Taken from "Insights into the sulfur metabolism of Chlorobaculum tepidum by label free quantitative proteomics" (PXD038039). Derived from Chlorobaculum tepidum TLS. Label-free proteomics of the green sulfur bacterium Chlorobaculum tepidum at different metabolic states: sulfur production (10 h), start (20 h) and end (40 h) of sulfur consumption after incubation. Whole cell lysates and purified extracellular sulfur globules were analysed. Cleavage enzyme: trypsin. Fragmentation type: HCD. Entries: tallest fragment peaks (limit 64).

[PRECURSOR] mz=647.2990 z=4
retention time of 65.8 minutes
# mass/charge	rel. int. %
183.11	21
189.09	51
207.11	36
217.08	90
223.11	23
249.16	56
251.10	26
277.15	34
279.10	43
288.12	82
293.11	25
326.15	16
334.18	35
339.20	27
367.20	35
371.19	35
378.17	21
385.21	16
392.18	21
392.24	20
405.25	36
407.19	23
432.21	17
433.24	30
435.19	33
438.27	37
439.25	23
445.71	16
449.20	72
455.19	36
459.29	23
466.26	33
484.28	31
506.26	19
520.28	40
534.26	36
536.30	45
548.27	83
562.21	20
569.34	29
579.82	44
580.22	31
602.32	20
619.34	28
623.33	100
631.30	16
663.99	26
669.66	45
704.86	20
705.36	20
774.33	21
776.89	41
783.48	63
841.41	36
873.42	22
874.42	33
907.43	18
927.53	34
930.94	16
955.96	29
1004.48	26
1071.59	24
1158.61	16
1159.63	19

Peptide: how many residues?
Number of residues: 25.

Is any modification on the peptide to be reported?
None to report.

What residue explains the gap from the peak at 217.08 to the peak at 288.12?
The interval measures 71.04 and matches alanine (A), residue mass 71.04.

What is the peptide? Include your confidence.
SEAYEPPMEGSYSSGSGSPARPSKK
Reliability: 0.99
Other contenders: none close

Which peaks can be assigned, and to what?
mz,ion
459.29,y4
783.48,y7
392.24,y7^2+
927.53,y9
1071.59,y11
536.30,y11^2+
1158.61,y12
579.82,y12^2+
623.33,y13^2+
704.86,y14^2+
776.89,y16^2+
841.41,y17^2+
669.66,y20^3+
217.08,b2
288.12,b3
580.22,b5
774.33,b7
562.21,b5-18
189.09,a2
326.15,internal PPM
455.19,internal EPPM
705.36,y14^2+ iso1